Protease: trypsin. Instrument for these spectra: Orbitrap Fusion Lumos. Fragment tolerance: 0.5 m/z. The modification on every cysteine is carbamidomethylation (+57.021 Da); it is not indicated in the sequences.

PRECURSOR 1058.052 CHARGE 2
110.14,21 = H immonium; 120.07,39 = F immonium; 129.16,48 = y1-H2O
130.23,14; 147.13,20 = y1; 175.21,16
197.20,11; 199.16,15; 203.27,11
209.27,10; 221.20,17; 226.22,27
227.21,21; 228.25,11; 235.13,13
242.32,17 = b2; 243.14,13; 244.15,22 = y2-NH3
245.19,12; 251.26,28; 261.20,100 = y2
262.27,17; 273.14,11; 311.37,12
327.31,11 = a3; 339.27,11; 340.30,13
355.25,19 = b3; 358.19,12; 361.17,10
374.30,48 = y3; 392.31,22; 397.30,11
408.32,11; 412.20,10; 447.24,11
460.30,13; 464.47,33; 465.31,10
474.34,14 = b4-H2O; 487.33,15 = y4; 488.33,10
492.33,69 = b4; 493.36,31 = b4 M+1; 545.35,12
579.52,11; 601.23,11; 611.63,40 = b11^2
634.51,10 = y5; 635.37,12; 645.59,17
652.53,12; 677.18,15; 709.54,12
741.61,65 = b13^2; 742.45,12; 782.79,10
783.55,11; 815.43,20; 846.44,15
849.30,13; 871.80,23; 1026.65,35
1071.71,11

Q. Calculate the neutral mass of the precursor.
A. It comes to 2114.089 Da, via (m/z − 1.00728) × 2.

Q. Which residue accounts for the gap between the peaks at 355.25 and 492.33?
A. A gap of 137.08 fits histidine (H), residue mass 137.06.

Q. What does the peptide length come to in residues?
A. The peptide has 18 residues.

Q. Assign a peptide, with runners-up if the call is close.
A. KIIHPM(ox)GEIDAMEFLINK
Confidence in the match: very likely, 85%
Other contenders: KIIHPMGEIDAM(ox)EFLINK, long shot, 15%